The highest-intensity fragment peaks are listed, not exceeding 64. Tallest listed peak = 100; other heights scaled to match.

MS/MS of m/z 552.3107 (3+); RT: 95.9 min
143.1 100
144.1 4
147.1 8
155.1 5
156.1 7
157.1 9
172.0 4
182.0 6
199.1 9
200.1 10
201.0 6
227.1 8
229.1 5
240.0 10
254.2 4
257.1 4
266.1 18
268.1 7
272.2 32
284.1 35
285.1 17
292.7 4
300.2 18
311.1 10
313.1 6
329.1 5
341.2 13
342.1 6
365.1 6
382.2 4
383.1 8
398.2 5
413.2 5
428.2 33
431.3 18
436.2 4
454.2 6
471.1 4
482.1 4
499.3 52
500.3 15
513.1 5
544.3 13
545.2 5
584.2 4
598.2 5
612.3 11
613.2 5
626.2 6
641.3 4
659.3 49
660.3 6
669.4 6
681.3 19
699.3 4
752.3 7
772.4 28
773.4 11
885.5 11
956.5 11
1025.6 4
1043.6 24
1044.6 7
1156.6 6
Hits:
  (+57.02)-LEQAISALIDLFHK | likely, 75%
Ion assignments: y1+ at 147.1 | y2+ at 284.1 | y3+ at 431.3 | y4+ at 544.3 | y5+ at 659.3 | y6+ at 772.4 | y7+ at 885.5 | y8+ at 956.5 | y9+ at 1043.6 | y10+ at 1156.6 | b2+ at 300.2 | b3+ at 428.2 | b4+ at 499.3 | b5+ at 612.3 | b6+ at 699.3 | y2-H2O+ at 266.1 | y3-H2O+ at 413.2 | y5-H2O+ at 641.3 | y9-H2O+ at 1025.6 | b4-NH3+ at 482.1 | b6-H2O+ at 681.3 | a1+ at 143.1 | a2+ at 272.2 | b4+ isotope at 500.3 | y4+ isotope at 545.2 | b5+ isotope at 613.2 | y5+ isotope at 660.3 | y6+ isotope at 773.4 | y9+ isotope at 1044.6

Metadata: Enzyme: trypsin. Fragmentation technique: HCD. Fragment masses are of low resolution, good to about 0.5 m/z.